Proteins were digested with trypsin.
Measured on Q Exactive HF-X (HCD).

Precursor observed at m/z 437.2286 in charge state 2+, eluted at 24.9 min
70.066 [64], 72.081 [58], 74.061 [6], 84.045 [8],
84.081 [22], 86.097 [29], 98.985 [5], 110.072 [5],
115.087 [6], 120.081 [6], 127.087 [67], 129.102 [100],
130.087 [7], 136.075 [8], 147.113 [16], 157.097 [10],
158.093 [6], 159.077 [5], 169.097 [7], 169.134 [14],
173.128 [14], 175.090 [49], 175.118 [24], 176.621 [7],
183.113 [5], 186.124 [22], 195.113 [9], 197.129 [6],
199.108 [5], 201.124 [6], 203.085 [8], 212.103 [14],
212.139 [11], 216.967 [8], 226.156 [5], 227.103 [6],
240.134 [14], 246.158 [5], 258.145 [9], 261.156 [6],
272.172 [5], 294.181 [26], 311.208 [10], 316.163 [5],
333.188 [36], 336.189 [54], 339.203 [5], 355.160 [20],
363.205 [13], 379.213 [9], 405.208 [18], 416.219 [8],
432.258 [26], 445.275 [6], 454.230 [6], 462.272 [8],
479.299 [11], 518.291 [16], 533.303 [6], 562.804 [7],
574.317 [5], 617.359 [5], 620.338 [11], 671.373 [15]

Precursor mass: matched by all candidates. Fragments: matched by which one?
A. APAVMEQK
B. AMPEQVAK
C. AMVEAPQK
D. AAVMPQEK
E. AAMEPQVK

Choice B (AMPEQVAK). b and y ions matched: 4 for A, 6 for B, 4 for C, 1 for D and 1 for E.

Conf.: 95%
Matched peaks: 70.07 = immonium P | 72.08 = immonium V | 84.05 = immonium E-18 | 84.08 = immonium K-17 | 129.10 = y1-18 | 130.09 = y1-17 | 147.11 = y1 | 175.09 = a2 | 201.12 = y2-17 | 203.09 = b2 | 336.19 = y6^2 | 355.16 = int. PEQ | 445.28 = y4 | 454.23 = int. PEQV | 574.32 = y5 | 671.37 = y6